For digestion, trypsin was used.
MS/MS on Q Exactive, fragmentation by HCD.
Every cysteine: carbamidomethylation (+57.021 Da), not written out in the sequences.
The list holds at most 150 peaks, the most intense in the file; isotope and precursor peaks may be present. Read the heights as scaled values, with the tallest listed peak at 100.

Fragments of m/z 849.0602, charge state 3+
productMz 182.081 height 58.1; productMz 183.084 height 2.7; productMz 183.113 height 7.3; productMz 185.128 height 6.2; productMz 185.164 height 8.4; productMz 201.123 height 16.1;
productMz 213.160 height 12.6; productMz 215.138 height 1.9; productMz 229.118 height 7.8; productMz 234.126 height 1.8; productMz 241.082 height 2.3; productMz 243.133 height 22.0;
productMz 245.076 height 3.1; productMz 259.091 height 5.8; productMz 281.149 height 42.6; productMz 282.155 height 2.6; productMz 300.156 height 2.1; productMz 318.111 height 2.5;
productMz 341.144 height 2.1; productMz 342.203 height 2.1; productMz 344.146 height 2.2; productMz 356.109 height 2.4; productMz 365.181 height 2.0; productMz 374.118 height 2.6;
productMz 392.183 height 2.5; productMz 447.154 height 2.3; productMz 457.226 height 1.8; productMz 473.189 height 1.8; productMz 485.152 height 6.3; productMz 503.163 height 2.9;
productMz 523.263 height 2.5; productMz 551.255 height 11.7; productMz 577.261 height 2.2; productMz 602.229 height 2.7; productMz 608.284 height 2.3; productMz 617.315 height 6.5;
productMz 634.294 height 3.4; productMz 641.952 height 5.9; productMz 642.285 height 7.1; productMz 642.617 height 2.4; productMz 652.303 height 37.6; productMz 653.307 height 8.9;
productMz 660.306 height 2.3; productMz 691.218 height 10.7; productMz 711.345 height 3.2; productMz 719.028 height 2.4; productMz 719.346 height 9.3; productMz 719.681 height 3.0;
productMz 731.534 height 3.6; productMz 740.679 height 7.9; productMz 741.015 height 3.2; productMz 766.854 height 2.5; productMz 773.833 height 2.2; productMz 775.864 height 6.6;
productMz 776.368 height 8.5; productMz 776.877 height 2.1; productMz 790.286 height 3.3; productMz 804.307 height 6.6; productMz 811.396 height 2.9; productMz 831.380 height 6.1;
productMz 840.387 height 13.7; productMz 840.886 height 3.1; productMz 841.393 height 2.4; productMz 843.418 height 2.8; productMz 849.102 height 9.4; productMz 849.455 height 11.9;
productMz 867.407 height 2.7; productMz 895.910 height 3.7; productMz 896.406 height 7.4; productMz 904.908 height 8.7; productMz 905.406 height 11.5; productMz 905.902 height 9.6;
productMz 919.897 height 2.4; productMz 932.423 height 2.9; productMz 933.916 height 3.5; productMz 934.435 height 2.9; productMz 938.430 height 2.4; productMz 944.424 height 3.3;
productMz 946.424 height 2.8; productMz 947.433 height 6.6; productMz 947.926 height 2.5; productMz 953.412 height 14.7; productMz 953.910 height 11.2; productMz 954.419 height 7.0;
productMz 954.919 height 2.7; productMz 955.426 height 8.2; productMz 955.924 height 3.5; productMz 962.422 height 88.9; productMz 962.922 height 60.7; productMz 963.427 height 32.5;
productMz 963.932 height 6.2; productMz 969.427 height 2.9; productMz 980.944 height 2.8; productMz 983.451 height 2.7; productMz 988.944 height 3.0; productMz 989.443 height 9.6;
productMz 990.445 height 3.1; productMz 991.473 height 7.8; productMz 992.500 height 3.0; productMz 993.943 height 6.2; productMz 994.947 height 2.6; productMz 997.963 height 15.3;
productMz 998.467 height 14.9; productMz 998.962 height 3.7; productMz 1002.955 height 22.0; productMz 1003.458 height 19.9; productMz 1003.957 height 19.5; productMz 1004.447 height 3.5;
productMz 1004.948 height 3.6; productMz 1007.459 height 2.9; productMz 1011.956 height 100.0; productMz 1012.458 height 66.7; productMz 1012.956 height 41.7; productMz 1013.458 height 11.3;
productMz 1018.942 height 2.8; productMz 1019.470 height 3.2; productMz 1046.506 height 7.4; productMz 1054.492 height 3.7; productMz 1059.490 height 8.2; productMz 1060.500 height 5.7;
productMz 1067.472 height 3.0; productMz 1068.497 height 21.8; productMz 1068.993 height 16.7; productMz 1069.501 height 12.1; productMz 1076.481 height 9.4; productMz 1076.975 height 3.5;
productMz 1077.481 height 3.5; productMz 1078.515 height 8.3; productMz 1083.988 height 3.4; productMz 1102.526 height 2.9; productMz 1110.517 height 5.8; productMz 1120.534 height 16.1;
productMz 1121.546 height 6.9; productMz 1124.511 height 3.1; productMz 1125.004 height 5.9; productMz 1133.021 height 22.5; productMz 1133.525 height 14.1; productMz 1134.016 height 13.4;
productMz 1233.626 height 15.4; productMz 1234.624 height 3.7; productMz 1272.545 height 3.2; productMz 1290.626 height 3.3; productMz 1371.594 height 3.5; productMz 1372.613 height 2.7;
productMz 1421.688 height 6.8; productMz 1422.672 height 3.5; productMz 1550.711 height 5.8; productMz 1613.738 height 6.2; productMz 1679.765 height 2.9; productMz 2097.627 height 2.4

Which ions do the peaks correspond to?
y1 +Y	182.081
y2 +V	281.149
y9	1124.511
y15 2+	947.433
y16 2+ +T	997.963
b2 +IA	185.128
b3 +D	300.156
b5 +NH	551.255
b6 +T	652.303
b9 +PK[GG]E	1120.534
b10 +L	1233.626
b10 2+	617.315
b11 +G	1290.626
b12 +M	1421.688
b12 2+	711.345
b13 +E	1550.711
b13 2+	775.864
b14 +E	1679.765
b14 2+	840.387
b15 2+ +E	904.908
b16 2+ +D	962.422
b17 2+ +V	1011.956
b18 2+ +I	1068.497
b19 2+ +E	1133.021
y3-H2O	392.183
y15-H2O 2+	938.430
y16-NH3 2+	989.443
b6-H2O	634.294
b9-H2O	1102.526
b13-H2O 2+	766.854
b14-H2O 2+	831.380
b15-H2O 2+	895.910
b15-NH3 2+	896.406
b16-H2O 2+	953.412
b17-H2O 2+	1002.955
b18-H2O 2+	1059.490
a5	523.263
internal VI-CO	185.164
internal EV-CO	201.123
internal VI	213.160
internal EL-CO	215.138
internal EV	229.118
internal EE-H2O	241.082
internal EL	243.133
internal ED	245.076
internal EE	259.091
internal GME	318.111
internal VIE	342.203
internal EDV	344.146
internal EED-H2O	356.109
internal EED	374.118
internal GMEE	447.154
internal EDVI	457.226
internal EEDV	473.189
internal EEED	503.163
y1 isotope	183.084
y2 isotope	282.155
b6 isotope	653.307
b13 2+ isotope	776.368
b14 2+ isotope	840.886
b14 2+ 2nd isotope	841.393
b15 2+ isotope	905.406
b15 2+ 2nd isotope	905.902
b16-H2O 2+ isotope	953.910
b16-H2O 2+ 2nd isotope	954.419
b16-H2O 2+ 3rd isotope	954.919
b16 2+ isotope	962.922
b16 2+ 2nd isotope	963.427
b16 2+ 3rd isotope	963.932
y16 2+ isotope	998.467
y16 2+ 2nd isotope	998.962
b17-H2O 2+ isotope	1003.458
b17-H2O 2+ 2nd isotope	1003.957
b17 2+ isotope	1012.458
b17 2+ 2nd isotope	1012.956
b17 2+ 3rd isotope	1013.458
b18 2+ isotope	1068.993
b18 2+ 2nd isotope	1069.501
b9 isotope	1121.546
b19 2+ isotope	1133.525
b10 isotope	1234.624

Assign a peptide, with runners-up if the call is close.
IADNHTPK[GG]ELGMEEEDVIEVY [0.99]